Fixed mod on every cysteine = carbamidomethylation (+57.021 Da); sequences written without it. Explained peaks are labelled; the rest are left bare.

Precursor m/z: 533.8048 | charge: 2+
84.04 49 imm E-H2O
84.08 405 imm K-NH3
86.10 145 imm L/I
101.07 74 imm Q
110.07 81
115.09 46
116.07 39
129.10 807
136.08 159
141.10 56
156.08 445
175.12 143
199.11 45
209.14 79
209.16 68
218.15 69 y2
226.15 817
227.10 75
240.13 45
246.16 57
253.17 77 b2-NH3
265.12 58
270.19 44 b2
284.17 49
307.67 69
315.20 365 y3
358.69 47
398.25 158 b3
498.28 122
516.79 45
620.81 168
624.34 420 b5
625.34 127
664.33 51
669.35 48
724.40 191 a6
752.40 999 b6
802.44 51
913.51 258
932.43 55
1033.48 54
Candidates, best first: {"LRQPEQPKA": "99%"}
Monoisotopic mass: 1065.5931 Da | Error: +1.8 ppm | Intensity explained: 42% | Order not fixed by the main ion series: L1-R2, P4-E5, K8-A9

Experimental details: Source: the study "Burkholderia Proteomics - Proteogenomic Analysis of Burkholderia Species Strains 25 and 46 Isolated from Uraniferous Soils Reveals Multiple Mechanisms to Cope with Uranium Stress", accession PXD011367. This sample is of Burkholderia sp. H5.7(2011) origin. Sample conditions: strain: SRS-46; genome: SAMN08567954; material: cells; treatment: untreated (no uranium); dose: 0 µM uranium; time: 1 day; medium: 4 M medium with 0.04% yeast extract. Enzyme used for proteolysis: trypsin. Mass spectrometer: Q Exactive.